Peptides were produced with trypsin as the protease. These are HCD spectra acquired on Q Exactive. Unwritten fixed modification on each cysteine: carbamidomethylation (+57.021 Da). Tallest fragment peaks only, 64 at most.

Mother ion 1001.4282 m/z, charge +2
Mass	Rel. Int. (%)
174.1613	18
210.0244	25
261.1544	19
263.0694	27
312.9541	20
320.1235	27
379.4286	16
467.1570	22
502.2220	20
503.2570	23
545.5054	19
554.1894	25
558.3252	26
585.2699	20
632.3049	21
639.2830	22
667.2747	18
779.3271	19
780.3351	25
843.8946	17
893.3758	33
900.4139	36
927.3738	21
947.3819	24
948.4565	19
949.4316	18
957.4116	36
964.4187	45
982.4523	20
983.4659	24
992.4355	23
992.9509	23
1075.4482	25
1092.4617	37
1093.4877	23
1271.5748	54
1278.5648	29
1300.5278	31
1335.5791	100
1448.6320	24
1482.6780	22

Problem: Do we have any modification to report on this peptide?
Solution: Yes (oxidation on M4 and oxidation on M12).

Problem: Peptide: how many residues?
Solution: The peptide has 17 residues.

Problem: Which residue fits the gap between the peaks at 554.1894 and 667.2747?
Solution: Gap 113.0853: leucine or isoleucine (L/I), residue mass 113.0841.

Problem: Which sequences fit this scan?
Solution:
1) GFDM[Oxidation]SIGWQANM[Oxidation]ENQNK | confident

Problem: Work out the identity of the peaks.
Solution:
m/z 261.1544: y2 +NK
m/z 503.2570: y4 +NQ
m/z 632.3049: y5 +E
m/z 779.3271: y6 +M[Oxidation]
m/z 893.3758: y7 +N
m/z 964.4187: y8 +A
m/z 1092.4617: y9 +Q
m/z 1278.5648: y10 +W
m/z 1335.5791: y11 +G
m/z 1448.6320: y12 +I
m/z 320.1235: b3 +GFD
m/z 467.1570: b4 +M[Oxidation]
m/z 554.1894: b5 +S
m/z 667.2747: b6 +I
m/z 900.4139: y8-CH4SO
m/z 947.3819: y8-NH3
m/z 1075.4482: y9-NH3
m/z 1271.5748: y11-CH4SO
m/z 639.2830: a6
m/z 992.4355: prec-H2O^2
m/z 263.0694: internal-DM[Oxidation]